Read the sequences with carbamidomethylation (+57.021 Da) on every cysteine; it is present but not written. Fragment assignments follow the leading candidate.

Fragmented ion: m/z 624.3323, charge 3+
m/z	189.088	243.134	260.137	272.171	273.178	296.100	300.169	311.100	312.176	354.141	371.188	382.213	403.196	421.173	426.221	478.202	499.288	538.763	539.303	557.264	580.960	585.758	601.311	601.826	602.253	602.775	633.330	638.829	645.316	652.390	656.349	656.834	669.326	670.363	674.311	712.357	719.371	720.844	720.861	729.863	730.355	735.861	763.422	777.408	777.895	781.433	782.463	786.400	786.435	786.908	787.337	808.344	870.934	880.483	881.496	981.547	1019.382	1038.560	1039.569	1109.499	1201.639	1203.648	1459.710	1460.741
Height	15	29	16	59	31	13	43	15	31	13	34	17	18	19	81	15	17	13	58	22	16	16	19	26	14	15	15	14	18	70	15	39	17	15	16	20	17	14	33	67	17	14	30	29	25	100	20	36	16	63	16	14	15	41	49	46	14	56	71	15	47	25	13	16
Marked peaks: {"internal IE": 243.134, "a2": 272.171, "b2": 300.169, "y2": 312.176, "y6-18^2+": 382.213, "internal EQY": 421.173, "y3": 426.221, "y4": 539.303, "y10^2+": 601.311, "y5": 652.390, "y11-18^2+": 656.349, "y11-17^2+": 656.834, "b5": 670.363, "y12-18^2+": 720.861, "y12^2+": 729.863, "y6-18": 763.422, "y13-18^2+": 777.408, "y13-17^2+": 777.895, "y6": 781.433, "y13^2+": 786.400, "y13^2+ 13C": 786.908, "y14-17^2+": 870.934, "y7": 880.483, "y8": 981.547, "y9": 1038.560, "y9 13C": 1039.569, "y10": 1201.639}
Suggested sequence: LWIEQYGTVEILNHR
Probability: 0.99
Precursor mass error: +0.7 ppm | Share of listed intensity explained: 63% | Protein's organism: Homo sapiens | Measured neutral mass: 1869.975 Da

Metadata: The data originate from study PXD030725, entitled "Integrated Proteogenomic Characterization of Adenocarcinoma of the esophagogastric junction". The analysed material came from Homo sapiens. Tissue ground under liquid nitrogen, lysed, TCA precipitated, trypsin digested; phosphopeptides enriched by IMAC; nanoElute reversed-phase gradient, timsTOF Pro in PASEF mode. Recorded for this sample: material: esophagogastric junction tissue. The proteins had been digested by trypsin.